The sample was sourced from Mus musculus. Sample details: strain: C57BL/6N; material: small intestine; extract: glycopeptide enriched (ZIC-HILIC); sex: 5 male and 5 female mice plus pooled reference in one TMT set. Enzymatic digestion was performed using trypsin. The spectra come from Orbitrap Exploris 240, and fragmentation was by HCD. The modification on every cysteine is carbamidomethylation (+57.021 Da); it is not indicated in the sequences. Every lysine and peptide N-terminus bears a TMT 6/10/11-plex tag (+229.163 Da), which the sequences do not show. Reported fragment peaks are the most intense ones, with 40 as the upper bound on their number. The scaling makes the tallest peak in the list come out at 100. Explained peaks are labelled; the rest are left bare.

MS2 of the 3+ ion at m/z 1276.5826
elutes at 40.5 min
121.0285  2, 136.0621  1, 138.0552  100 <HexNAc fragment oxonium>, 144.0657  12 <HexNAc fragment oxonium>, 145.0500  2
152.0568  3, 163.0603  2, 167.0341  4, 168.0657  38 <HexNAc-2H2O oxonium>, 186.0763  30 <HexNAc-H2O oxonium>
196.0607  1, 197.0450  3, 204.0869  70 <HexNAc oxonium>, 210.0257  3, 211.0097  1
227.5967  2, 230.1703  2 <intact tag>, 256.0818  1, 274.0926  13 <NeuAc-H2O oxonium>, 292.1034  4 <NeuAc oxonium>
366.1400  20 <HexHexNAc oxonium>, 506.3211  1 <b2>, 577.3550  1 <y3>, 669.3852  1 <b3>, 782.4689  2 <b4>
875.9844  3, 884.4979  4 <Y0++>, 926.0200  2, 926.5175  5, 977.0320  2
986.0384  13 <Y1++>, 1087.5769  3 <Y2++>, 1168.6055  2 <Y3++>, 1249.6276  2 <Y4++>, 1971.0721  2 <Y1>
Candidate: YLYLASNHSNK with an N-glycan of about 2060 Da, composition not settled - probable, 90%